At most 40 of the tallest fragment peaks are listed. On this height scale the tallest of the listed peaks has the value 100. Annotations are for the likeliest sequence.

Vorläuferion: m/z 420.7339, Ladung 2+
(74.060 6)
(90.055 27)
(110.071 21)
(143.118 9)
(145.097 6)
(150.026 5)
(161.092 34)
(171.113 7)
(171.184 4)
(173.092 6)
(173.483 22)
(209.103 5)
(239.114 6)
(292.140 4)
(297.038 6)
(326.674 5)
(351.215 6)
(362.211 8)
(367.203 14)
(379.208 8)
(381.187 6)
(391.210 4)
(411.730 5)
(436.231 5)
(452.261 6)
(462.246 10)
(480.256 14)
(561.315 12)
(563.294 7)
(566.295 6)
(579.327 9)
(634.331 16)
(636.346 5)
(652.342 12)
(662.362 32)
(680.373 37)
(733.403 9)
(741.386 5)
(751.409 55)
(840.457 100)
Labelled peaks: parent (840.457) | b8 (751.409) | b7 (680.373) | y2 (161.092) | b7-H2O (662.362) | y1 (90.055) | imm(H) (110.071) | b5 (480.256) | b8-H2O^2 (367.203) | b6-H2O (561.315) | y7-H2O (652.342) | b5-H2O (462.246) | b6 (579.327) | b8-H2O (733.403) | a2 (143.118) | b4 (379.208) | b2 (171.113) | a5 (452.261) | imm(T) (74.060) | a4 (351.215) | internal HT (239.114) | internal AAHT (381.187) | internal TA (173.092) | internal TA-CO (145.097) | parent-H2O^2 (411.730) | y7-H2O^2 (326.674) | internal AH (209.103) | y8 (741.386)
Peptide: VAAHTVTAA, 99%
Mass error: +3.7 ppm
Intensity explained: 84%
Cleavages seen: 7 of 8
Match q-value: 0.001
Source protein: Zinc finger RNA-binding protein (ZFR, Q96KR1)
Protein positions: 71-79
Species: Homo sapiens
Measured neutral mass: 839.453 Da
Order not fixed by the main ion series: A3-H4

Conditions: Origin (species): Homo sapiens. Sample conditions: run type: fraction series; strain: SK-N-MC expressing HLA-A*02:01; material: cells; health: Ewing sarcoma; treatment: untreated; extract: HLA class I peptides (bb7.2 immunoprecipitation); fraction: 7. Digestion enzyme: none used. Acquired on Orbitrap Fusion.